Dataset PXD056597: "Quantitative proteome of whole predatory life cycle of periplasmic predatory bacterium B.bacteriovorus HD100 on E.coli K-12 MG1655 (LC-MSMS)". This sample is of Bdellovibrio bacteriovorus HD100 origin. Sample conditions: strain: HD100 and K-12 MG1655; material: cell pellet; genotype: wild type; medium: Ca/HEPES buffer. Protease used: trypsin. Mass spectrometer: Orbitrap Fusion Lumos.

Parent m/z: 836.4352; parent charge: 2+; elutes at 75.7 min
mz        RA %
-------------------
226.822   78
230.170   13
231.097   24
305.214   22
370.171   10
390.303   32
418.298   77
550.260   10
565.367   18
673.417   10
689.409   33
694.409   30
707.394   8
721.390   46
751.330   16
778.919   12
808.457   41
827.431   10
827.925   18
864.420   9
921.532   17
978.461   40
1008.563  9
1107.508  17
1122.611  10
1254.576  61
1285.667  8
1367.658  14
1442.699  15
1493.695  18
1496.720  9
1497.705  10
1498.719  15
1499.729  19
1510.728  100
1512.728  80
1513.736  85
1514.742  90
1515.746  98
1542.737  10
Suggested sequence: [+304.2071]-LFENISNYRPD (prob. 0.99)
Modified residues: a TMTpro tag on the N-terminus; Elemental formula: C69[13C]7H115N17[15N]2O23; Calculated monoisotopic mass: 1670.8589 Da; Error: -1.8 ppm; Share of listed intensity explained: 42%; Cleavages seen: 9 of 10; Organism: Bdellovibrio bacteriovorus; Neutral mass: 1670.856 Da; Residues the ladder does not order: P10-D11
Peak assignments: 231.097 [y2], 305.214 [cleaved tag], 370.171 [y3-NH3], 390.303 [a1], 418.298 [b1], 550.260 [y4], 565.367 [b2], 694.409 [b3], 721.390 [b9^2], 751.330 [y6], 808.457 [b4], 827.431 [precursor-H2O^2], 827.925 [precursor-NH3^2], 864.420 [y7], 921.532 [b5], 978.461 [y8], 1008.563 [b6], 1107.508 [y9], 1122.611 [b7], 1254.576 [y10], 1285.667 [b8]